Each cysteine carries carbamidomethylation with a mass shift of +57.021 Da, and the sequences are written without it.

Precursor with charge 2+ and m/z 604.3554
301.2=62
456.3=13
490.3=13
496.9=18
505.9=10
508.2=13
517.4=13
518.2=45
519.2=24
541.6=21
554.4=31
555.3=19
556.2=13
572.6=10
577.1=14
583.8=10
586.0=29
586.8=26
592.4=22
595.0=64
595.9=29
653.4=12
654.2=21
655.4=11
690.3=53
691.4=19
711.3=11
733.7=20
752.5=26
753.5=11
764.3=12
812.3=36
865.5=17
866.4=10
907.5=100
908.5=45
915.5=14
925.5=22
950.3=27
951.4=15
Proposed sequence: DNIIVVGPVPGK - 99%
Chemical formula: C55H94N14O16; Monoisotopic mass: 1206.6972 Da; Precursor mass error: -0.8 ppm; Intensity explained: 46%; Backbone bonds with an ion: 6 of 11; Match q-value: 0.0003; Observed mass: 1206.696 Da; Order taken from the database: D1-I3, P8-V9, P10-K12
Assignments: 301.2 = y3, 554.4 = y6, 653.4 = y7, 752.5 = y8, 865.5 = y9, 456.3 = b4, 555.3 = b5, 654.2 = b6, 711.3 = b7, 907.5 = b9, 595.0 = p-H2O++, 655.4 = b6 M+1, 753.5 = y8 M+1, 866.4 = y9 M+1, 908.5 = b9 M+1

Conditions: Sample: Ceratopteris richardii. Experimental condition: run type: fraction series; material: frond extract; extract: native extract, size exclusion chromatography. Proteolysis: trypsin. Data were collected on Orbitrap Fusion. MS2 resolution: low (0.5 m/z tolerance).